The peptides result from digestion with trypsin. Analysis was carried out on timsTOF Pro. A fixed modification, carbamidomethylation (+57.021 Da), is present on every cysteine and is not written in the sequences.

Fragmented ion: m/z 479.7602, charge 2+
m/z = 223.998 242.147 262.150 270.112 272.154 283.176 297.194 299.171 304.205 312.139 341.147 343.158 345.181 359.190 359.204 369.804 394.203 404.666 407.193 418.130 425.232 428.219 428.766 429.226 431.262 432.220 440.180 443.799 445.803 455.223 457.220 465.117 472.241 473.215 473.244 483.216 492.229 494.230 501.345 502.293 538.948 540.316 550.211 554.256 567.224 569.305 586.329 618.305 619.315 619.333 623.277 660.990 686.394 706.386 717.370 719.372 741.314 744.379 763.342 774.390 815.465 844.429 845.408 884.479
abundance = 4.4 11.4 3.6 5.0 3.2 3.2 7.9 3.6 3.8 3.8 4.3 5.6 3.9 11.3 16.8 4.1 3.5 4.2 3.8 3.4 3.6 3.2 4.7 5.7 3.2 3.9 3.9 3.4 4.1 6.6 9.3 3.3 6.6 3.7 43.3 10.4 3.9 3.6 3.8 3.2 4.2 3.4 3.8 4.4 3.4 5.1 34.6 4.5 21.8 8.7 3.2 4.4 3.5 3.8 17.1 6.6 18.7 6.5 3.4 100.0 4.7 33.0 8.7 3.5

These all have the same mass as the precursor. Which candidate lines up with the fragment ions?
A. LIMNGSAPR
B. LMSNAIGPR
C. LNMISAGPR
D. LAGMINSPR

The peptide is LAGMINSPR (D). Count of matched b and y ions: 0 for A, 0 for B, 0 for C and 7 for D.

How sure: secure, 99%
Ions assigned:
359.204 → y3
473.244 → y4
586.329 → y5
717.370 → y6
359.190 → y6^2+
774.390 → y7
242.147 → b3
569.305 → y5-NH3